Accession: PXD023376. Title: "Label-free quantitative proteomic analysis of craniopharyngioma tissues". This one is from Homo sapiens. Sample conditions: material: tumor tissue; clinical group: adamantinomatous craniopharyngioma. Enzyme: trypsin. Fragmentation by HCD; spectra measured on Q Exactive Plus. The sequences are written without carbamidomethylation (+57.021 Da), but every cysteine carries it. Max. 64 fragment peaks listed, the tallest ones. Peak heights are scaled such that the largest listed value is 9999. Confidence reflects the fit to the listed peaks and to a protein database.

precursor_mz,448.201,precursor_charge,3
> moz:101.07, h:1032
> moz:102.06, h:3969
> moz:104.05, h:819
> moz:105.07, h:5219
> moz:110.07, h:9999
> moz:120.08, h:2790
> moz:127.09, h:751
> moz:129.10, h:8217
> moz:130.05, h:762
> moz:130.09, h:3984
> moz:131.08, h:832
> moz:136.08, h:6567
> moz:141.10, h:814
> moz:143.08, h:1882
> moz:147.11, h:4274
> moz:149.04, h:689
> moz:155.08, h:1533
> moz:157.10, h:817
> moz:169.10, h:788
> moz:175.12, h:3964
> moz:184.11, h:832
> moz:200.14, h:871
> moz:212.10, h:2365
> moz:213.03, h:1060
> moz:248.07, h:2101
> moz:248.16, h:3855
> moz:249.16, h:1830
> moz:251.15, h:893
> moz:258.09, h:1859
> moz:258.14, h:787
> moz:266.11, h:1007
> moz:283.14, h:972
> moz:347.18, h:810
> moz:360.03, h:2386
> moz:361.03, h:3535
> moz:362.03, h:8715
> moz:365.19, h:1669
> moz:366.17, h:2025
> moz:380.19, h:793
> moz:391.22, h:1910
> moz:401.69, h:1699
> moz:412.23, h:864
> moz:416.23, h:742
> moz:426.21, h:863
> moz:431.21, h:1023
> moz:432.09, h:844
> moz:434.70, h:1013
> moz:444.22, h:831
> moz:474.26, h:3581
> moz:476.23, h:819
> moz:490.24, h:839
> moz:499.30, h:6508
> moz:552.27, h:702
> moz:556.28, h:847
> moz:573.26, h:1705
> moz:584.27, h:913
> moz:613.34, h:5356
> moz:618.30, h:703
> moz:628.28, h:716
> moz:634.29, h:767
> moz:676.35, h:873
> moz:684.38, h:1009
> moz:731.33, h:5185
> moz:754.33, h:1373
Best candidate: SCNLHPCPETK, 0.99
Modifications: only the fixed ones; Backbone bonds with an ion: 8 of 10; Neutral mass: 1341.581 Da
Annotated peaks: 102.06 [immonium E] | 110.07 [immonium H] | 129.10 [y1-H2O] | 130.09 [y1-NH3] | 147.11 [y1] | 248.07 [b2] | 248.16 [y2] | 365.19 [NLH internal] | 366.17 [y6^2+] | 434.70 [y7^2+] | 474.26 [y4] | 628.28 [y10^2+] | 634.29 [y5] | 731.33 [y6]